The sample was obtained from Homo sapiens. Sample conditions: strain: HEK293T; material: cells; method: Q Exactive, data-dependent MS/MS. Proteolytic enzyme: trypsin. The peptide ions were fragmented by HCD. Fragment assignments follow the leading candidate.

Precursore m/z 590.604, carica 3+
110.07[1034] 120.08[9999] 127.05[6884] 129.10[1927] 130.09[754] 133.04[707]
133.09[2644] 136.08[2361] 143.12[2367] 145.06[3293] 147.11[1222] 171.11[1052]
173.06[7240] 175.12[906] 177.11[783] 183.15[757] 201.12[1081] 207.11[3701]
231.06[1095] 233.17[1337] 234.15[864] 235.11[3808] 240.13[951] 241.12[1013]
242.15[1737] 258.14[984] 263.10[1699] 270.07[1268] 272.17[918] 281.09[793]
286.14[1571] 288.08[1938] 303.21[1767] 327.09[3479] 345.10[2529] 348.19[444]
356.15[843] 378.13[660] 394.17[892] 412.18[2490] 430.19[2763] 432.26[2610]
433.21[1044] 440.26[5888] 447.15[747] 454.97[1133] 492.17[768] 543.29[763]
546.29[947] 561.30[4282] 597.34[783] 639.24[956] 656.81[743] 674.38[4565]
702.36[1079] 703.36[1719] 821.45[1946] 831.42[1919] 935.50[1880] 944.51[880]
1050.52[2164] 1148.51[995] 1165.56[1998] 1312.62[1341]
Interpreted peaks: y1 = 147.11 | y2 = 303.21 | y3 = 432.26 | y4 = 561.30 | y5 = 674.38 | y6 = 821.45 | y7 = 935.50 | y8 = 1050.52 | y9 = 1165.56 | y10 = 1312.62 | y10++ = 656.81 | b2 = 173.06 | b3 = 288.08 | b4 = 345.10 | y1-H2O = 129.10 | y1-NH3 = 130.09 | y4-H2O = 543.29 | b3-H2O = 270.07 | b4-H2O = 327.09 | a2 = 145.06 | int. GI-CO = 143.12 | int. GI = 171.11 | int. DD = 231.06 | int. FD-CO = 235.11 | int. FD = 263.10 | int. DGI = 286.14 | int. FDD = 378.13 | int. DGIF = 433.21 | int. FDDN = 492.17 | Imm-F = 120.08
Assignment: GDDGIFDDNFIEERK
P(correct): 99%
Competing matches: -
Modifications: none | Cleavages seen: 13 of 14 | From protein: Sorting nexin-3 (SNX3, O60493) | Location: 105-119 | Organism: Homo sapiens | Observed mass: 1768.790 Da | Stretches of unproven order: G1-D2